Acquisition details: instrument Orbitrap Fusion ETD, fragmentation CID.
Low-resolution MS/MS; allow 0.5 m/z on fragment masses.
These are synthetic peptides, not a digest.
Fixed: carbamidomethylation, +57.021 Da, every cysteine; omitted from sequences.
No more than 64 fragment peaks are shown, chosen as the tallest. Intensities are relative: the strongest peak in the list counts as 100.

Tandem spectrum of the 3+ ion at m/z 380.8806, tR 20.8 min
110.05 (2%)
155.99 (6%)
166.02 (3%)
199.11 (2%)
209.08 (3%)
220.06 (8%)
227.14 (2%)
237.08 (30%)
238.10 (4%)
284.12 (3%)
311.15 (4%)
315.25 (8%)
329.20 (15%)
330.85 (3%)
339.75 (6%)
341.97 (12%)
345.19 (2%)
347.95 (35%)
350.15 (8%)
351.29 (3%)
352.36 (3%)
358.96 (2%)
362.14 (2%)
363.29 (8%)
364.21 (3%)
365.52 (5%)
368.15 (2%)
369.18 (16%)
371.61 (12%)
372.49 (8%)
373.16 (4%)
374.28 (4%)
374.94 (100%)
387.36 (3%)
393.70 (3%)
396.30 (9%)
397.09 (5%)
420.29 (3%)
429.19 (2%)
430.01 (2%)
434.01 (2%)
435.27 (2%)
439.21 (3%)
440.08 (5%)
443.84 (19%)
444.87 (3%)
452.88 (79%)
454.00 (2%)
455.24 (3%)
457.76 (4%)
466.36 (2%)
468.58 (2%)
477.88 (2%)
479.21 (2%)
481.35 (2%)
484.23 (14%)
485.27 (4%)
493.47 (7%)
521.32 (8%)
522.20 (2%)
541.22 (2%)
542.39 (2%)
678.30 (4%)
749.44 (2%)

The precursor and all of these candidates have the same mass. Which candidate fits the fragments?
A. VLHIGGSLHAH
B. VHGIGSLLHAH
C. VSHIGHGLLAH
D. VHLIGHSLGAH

VHLIGHSLGAH, option D. Tally of matched b and y ions: 11 for A, 9 for B, 9 for C and 19 for D.

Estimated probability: 99%
Explained peaks: 110.05: imm H, 155.99: y1+, 220.06: b6+++ or b2-NH3+, 227.14: y2+, 237.08: b2+, 284.12: y3+, 311.15: y6++, 329.20: b6++, 339.75: y7++, 341.97: y10-H2O+++, 347.95: y10+++, 350.15: b3+, 351.29: b3+ M+1, 374.94: prec-H2O+++, 396.30: y8++, 443.84: y9-H2O++, 452.88: y9++, 457.76: b9++, 484.23: y5+, 485.27: y5+ M+1, 521.32: y10++, 678.30: y7+